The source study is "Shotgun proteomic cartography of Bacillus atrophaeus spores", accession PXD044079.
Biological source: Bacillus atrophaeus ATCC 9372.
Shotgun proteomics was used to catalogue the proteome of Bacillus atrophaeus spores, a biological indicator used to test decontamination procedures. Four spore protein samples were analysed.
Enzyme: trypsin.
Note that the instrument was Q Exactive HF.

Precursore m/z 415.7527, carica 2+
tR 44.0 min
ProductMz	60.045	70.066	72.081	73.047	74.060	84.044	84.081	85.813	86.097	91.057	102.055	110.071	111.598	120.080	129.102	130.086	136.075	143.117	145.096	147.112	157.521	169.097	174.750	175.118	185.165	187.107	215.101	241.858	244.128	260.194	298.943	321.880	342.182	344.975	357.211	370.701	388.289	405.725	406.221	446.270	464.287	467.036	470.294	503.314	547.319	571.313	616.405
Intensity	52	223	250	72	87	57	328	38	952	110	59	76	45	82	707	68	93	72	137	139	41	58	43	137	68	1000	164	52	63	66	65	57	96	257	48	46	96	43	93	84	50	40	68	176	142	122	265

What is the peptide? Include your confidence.
#1 DVIDKLK, probability 99%

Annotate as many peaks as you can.
y1: 147.112
y2: 260.194
y3: 388.289
y4: 503.314
y5: 616.405
b2: 215.101
b5: 571.313
y1-H2O: 129.102
y1-NH3: 130.086
a2: 187.107
int(DK): 244.128
int(IDK): 357.211
int(IDKL): 470.294
imm. V: 72.081
imm. K-NH3: 84.081
imm. L/I: 86.097

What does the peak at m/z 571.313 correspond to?
The ion b5 gives the peak at m/z 571.313; it corresponds to the first 5 residues (DVIDK), charge 1+.